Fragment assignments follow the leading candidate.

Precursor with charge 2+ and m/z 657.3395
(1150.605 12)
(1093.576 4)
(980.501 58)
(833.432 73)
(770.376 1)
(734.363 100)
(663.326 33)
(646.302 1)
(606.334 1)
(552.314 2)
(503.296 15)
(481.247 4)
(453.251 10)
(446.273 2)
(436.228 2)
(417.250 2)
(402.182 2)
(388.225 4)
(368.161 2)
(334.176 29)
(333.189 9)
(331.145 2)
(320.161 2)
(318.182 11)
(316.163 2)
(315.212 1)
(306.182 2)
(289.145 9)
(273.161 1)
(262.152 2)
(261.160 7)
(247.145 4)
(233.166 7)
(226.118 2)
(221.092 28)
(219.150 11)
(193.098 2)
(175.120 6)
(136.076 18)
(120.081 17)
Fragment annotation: 120.081 (imm. F), 136.076 (imm. Y), 175.120 (y1), 193.098 (a2), 219.150 (internal FV-CO), 221.092 (b2), 233.166 (internal LF-CO), 247.145 (internal FV), 261.160 (internal LF), 262.152 (y2), 306.182 (a3), 316.163 (b3-H2O), 318.182 (internal GLF), 331.145 (internal VAC[Carbamidomethyl]), 333.189 (y3), 334.176 (b3), 402.182 (internal AC[Carbamidomethyl]GI), 417.250 (internal GLFV), 446.273 (y4), 453.251 (a4), 481.247 (b4), 503.296 (y5), 646.302 (y6-NH3), 663.326 (y6), 734.363 (y7), 833.432 (y8), 980.501 (y9), 1093.576 (y10), 1150.605 (y11)
Proposed sequence: YGLFVAC[Carbamidomethyl]GIASR
Confidence: 99%
Modified residues: carbamidomethylation on C7
Elemental formula: C59H92N16O16S
Calculated mass: 1312.6598 Da
Bond coverage: 11 of 11
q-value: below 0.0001
Source protein: Alkyl hydroperoxide reductase AhpD (ahpD, Q578J2)
Location: 36-47
Precursor neutral mass: 1312.664 Da
Order taken from the database: none

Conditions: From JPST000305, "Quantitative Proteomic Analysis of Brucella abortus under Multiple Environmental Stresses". The sample derives from Brucella abortus. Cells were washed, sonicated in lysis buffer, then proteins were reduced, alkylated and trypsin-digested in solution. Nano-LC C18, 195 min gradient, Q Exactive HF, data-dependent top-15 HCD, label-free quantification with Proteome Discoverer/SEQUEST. The protease here was trypsin.